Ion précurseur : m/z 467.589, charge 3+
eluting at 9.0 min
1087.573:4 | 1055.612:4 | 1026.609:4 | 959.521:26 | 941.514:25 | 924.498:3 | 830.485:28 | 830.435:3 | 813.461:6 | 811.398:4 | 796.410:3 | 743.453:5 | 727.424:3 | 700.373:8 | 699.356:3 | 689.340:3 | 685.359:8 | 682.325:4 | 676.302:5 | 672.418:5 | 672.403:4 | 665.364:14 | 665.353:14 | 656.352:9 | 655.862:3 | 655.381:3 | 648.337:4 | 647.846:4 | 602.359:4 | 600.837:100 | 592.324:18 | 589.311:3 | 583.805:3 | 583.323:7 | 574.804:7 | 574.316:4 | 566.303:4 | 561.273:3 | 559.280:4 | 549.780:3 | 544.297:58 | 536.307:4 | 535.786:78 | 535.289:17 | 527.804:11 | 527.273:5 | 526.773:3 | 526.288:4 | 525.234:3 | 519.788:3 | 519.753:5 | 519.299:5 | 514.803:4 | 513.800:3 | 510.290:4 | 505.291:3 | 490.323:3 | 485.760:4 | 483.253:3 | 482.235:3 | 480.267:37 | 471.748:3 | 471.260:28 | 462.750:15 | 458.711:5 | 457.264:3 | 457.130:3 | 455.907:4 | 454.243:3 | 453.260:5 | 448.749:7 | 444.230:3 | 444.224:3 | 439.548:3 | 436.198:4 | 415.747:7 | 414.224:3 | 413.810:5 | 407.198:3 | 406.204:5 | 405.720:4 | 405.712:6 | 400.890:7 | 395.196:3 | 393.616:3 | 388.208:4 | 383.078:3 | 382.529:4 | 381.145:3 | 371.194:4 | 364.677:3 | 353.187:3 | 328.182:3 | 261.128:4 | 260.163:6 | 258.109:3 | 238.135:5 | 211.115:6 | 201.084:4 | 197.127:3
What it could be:
1) AELQESARQKLQ | 0.99
Calculated monoisotopic mass: 1399.7419 Da
Explained intensity: 59%
Cleavages seen: 8 of 11
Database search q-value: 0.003
From protein: Apolipoprotein A-I (Apoa1, Q00623)
Position in protein: 147-158
Species: Mus musculus
Residues the ladder does not order: R8-K10, L11-Q12
Marked peaks: b2+ at 201.084, int(QE) at 258.109, y2+ at 260.163, int(ELQ) at 371.194, y7++ at 415.747, int(ESAR) at 444.224, y8-H2O++ at 471.260, y8-NH3++ at 471.748, y8++ at 480.267, y9-H2O++ at 535.289, y9-NH3++ at 535.786, y9++ at 544.297, y10-NH3++ at 592.324, y10++ at 600.837, y5-NH3+ at 655.381, y11-H2O++ at 656.352, y11++ at 665.364, y5+ at 672.418, y6+ at 743.453, y7-NH3+ at 813.461, y7+ at 830.485, y8-H2O+ at 941.514, y8+ at 959.521, y9+ at 1087.573

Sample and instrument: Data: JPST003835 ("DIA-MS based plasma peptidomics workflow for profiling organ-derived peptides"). The origin of the sample is Mus musculus. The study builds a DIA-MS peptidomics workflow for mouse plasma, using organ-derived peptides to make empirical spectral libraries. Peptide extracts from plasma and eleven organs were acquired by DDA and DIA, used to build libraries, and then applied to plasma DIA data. Protease treatment was omitted before the peptides were measured. MS used: timsTOF HT.